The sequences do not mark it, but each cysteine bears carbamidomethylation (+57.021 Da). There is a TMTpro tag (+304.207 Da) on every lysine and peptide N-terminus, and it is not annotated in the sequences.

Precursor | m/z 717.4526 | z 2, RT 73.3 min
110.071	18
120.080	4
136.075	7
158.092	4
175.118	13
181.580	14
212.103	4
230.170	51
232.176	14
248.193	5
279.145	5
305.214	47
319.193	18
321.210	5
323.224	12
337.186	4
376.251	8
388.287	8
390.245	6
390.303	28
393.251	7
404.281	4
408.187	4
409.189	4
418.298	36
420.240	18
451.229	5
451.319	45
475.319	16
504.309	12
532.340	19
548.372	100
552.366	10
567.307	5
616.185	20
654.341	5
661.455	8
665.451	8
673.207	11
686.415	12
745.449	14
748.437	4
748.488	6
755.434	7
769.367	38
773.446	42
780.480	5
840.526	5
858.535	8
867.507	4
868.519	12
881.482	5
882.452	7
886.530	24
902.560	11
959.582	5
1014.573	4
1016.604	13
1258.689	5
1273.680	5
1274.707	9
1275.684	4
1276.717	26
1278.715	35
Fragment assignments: 451.32 -> y1, 548.37 -> y2, 661.46 -> y3, 748.49 -> y4, 902.56 -> y6, 959.58 -> y7, 1016.60 -> y8, 418.30 -> b1, 475.32 -> b2, 532.34 -> b3, 686.42 -> b5, 773.45 -> b6, 886.53 -> b7, 755.43 -> b6-18, 868.52 -> b7-18, 390.30 -> a1, 745.45 -> a6, 858.54 -> a7, 212.10 -> internal-GGP, 305.21 -> whole tag
Candidates, best first:
  LGGPGSLPK - 0.99
Calculated mass: 1432.8899 Da
Intensity explained: 50%
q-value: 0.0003
Source protein: Leucine-rich repeat-containing protein 58 (Lrrc58, Q3UGP9)
Location: 98-106
Precursor neutral mass: 1432.891 Da

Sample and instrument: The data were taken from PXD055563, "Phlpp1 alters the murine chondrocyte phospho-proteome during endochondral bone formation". Organism of origin: Mus musculus. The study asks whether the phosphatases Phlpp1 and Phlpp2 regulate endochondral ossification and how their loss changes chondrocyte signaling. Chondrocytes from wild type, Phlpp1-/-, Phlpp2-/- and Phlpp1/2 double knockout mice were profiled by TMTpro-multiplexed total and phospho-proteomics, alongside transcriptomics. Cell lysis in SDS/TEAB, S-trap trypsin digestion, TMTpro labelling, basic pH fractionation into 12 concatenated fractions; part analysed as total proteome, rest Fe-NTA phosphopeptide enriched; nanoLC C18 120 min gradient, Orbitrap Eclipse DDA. Sample conditions: material: chondrocytes; extract: total protein (unenriched); fraction: 04. Protein digestion was performed with trypsin.